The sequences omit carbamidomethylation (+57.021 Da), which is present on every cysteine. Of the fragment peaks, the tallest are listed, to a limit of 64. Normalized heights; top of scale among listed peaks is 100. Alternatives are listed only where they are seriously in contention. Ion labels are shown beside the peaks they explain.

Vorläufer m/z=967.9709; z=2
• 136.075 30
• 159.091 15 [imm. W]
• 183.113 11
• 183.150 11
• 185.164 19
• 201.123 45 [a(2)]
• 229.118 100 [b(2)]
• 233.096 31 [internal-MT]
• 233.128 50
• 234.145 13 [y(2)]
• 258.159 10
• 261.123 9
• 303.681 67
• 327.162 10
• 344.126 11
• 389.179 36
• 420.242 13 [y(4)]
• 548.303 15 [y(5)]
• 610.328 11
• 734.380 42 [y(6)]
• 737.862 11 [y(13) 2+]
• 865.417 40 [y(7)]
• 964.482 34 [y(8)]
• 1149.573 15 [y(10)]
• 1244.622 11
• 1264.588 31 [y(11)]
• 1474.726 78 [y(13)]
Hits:
1) VEMTPLDNAVMWQSVSK (confidence 0.99)
Modifications: none
Molecular formula: C84H135N21O27S2
Calculated mass: 1933.9278 Da
Precursor error: -0.3 ppm
Bonds covered: 10 of 16
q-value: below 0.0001

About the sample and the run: Origin (species): Streptococcus mutans serotype C. Enzyme: trypsin. The experiment used Q Exactive HF as its mass spectrometer.